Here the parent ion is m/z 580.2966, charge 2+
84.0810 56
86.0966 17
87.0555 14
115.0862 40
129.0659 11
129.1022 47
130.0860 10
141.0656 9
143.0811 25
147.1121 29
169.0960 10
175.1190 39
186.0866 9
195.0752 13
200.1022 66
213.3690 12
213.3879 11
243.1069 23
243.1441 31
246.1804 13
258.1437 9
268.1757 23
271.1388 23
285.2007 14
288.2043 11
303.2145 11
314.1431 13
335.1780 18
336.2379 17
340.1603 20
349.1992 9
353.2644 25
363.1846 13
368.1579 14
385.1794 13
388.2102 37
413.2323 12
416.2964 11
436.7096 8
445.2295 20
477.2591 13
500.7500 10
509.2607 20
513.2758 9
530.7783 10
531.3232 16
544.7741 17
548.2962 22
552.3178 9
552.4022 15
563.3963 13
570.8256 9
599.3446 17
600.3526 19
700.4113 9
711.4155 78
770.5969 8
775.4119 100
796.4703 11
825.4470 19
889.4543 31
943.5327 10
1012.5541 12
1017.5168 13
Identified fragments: y(1) +R = 175.1190, y(2) +K = 303.2145, y(3) +L = 416.2964, y(4) +D = 531.3232, y(6) +PM(ox) = 775.4119, y(6)^2 = 388.2102, y(7) +N = 889.4543, y(7)^2 = 445.2295, y(9) +GA = 1017.5168, y(9)^2 = 509.2607, y(10)^2 +A = 544.7741, b(2) +AA = 143.0811, b(3) +G = 200.1022, b(4) +A = 271.1388, b(5) +N = 385.1794, y(2)-H2O = 285.2007, y(6)-CH4SO = 711.4155, y(7)-CH4SO^2 = 413.2323, y(9)-CH4SO^2 = 477.2591, y(9)-NH3^2 = 500.7500, b(5)-NH3 = 368.1579, a(2) = 115.0862, a(4) = 243.1441, precursor-CH4SO^2 = 548.2962, internal-AG = 129.0659, internal-AN = 186.0866, internal-GAN = 243.1069, internal-AGAN = 314.1431, internal-GANP = 340.1603, imm. K-NH3 = 84.0810, imm. L/I = 86.0966, imm. N = 87.0555
Likeliest peptide: AAGANPM(ox)DLKR
ID confidence: firm
Elemental formula: C47H82N16O16S; Calculated mass: 1158.5815 Da; Precursor error: -2.5 ppm; Observed mass: 1158.579 Da; Order not fixed by the main ion series: P6-M7

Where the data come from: Taxonomy: Maribacter sp. MAR_2009_72. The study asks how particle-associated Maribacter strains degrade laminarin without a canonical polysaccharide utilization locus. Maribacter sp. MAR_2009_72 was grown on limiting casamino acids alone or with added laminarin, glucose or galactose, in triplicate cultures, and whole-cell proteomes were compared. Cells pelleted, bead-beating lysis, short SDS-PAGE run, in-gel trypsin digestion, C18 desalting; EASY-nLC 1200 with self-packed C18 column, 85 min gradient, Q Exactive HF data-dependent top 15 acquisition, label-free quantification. Conditions of this sample: strain: MAR_2009_72 (DSM 29384); material: cells; medium: HaHa_100V with 0.3 g/L casamino acids; treatment: galactose; dose: 2 g/L; time: harvest at OD600 0.25. Peptides were generated by digestion with trypsin. Measured on Q Exactive HF (HCD).